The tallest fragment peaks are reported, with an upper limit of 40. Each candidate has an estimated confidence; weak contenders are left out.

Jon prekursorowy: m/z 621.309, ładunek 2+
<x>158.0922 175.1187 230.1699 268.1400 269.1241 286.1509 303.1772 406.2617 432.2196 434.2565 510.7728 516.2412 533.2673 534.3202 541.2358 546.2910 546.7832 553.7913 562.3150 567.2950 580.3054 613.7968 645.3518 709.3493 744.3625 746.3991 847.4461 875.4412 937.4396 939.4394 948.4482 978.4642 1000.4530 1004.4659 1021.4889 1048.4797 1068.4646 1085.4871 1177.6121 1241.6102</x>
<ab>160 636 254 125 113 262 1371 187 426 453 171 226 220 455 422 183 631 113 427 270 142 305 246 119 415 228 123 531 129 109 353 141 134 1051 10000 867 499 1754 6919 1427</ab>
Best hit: [+304.2071]-EQM[+15.9949]TEQR
Assignment confidence: high
Lower-ranked matches: none
Modified residues: a TMTpro tag on the N-terminus and oxidation on M3 | Share of listed intensity explained: 24% | Backbone bonds with an ion: 6 of 6 | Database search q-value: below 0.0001 | Precursor neutral mass: 1240.603 Da
Fragment ions:
158.0922 → y1-NH3
175.1187 → y1
286.1509 → y2-NH3
303.1772 → y2
406.2617 → a1
432.2196 → y3
434.2565 → b1
516.2412 → y4-NH3
533.2673 → y4
534.3202 → a2
562.3150 → b2
645.3518 → b3-CH4SO
709.3493 → b3
744.3625 → y6-CH4SO
746.3991 → b4-CH4SO
875.4412 → b5-CH4SO
939.4394 → b5
1241.6102 → prec

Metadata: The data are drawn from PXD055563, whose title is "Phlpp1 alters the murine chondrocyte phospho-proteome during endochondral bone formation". Sample species: Mus musculus. Conditions of this sample: material: chondrocytes; extract: total protein (unenriched); fraction: 06. The peptides result from digestion with trypsin. Instrument used: Orbitrap Fusion Lumos.